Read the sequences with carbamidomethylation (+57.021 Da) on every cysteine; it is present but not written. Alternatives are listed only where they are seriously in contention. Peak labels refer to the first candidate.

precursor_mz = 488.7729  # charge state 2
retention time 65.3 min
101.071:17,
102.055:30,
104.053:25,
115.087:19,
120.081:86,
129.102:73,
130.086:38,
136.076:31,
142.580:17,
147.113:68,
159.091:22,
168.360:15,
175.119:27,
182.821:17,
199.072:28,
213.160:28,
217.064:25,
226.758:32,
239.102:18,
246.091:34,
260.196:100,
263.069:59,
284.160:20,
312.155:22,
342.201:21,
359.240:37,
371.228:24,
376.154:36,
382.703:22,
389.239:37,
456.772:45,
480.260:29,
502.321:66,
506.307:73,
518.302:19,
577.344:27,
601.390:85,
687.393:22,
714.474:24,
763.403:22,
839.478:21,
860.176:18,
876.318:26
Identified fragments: 102.055: immonium E; 104.053: immonium M; 129.102: y1-H2O; 130.086: y1-NH3; 147.113: y1; 199.072: b2-CH4SO; 260.196: y2; 263.069: b2; 312.155: b3-CH4SO; 342.201: internal VLE; 371.228: y3-H2O; 376.154: b3; 389.239: y3; 456.772: p-CH4SO(2+); 480.260: p-NH3(2+); 502.321: y4; 601.390: y5; 714.474: y6
Ranking:
1. M[Oxidation]DLVLELK, probability 0.99
Modified residues: oxidation on M1 | Chemical formula: C43H77N9O14S | Monoisotopic mass: 975.5311 Da | Mass error: +0.2 ppm | Backbone bonds with an ion: 6 of 7 | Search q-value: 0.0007 | Precursor neutral mass: 975.531 Da

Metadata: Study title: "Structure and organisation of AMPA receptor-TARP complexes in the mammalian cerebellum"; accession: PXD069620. Material from Sus scrofa domesticus was analysed. Sample conditions: material: cerebellar synaptosome AMPA receptor complexes; treatment: GluA4 nanobody (Nb74) pull-down. The protein sample was treated with trypsin for digestion. Run on Q Exactive Plus, fragmented with HCD.